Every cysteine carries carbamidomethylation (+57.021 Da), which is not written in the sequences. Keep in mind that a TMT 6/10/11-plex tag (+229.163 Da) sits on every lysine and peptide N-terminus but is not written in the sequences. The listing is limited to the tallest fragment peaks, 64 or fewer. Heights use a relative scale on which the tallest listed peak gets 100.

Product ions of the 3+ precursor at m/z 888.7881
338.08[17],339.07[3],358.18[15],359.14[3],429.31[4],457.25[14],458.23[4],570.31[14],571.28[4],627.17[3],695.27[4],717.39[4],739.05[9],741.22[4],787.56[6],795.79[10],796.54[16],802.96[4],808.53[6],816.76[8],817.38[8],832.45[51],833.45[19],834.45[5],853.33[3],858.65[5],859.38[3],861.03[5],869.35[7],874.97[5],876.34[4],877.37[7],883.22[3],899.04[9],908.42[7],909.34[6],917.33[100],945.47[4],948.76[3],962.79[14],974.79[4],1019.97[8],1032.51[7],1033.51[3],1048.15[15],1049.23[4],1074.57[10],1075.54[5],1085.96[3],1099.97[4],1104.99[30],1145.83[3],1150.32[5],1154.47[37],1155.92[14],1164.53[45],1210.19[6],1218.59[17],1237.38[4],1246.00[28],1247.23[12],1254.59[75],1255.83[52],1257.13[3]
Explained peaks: 338.08 is y2, 358.18 is b1, 359.14 is b1 isotope, 429.31 is a2, 457.25 is b2, 458.23 is b2 isotope, 570.31 is b3, 571.28 is b3 isotope, 627.17 is y4, 695.27 is y8(2+), 717.39 is b4, 739.05 is y9(2+), 741.22 is y5, 795.79 is y10(2+), 816.76 is b10(2+), 832.45 is b5, 833.45 is b5 isotope, 869.35 is y6, 917.33 is y12(2+), 945.47 is b6, 962.79 is b12(2+), 1019.97 is b13(2+), 1032.51 is y7, 1033.51 is y7 isotope, 1048.15 is y14(2+), 1074.57 is b7, 1075.54 is b7 isotope, 1104.99 is y15(2+), 1154.47 is y16(2+), 1164.53 is b15(2+), 1246.00 is b16(2+)
Sequences that fit: {"QVIFDLENSKYQNCEYR": "confident, 99%"}
PTMs: only the fixed ones | Share of listed intensity explained: 61% | Backbone bonds with an ion: 15 of 16 | Protein match: AMP deaminase (AMD1, P15274) | Position in protein: 468-484 | Taxon: Saccharomyces cerevisiae | Order taken from the database: C14-E15

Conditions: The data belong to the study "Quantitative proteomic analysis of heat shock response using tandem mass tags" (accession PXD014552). Species: Saccharomyces cerevisiae. The sample: run type: fraction series; method: TMT 2-plex, multinotch SPS-MS3, Orbitrap Fusion; fraction: super-fraction 8. Fragment tolerance: 0.5 m/z.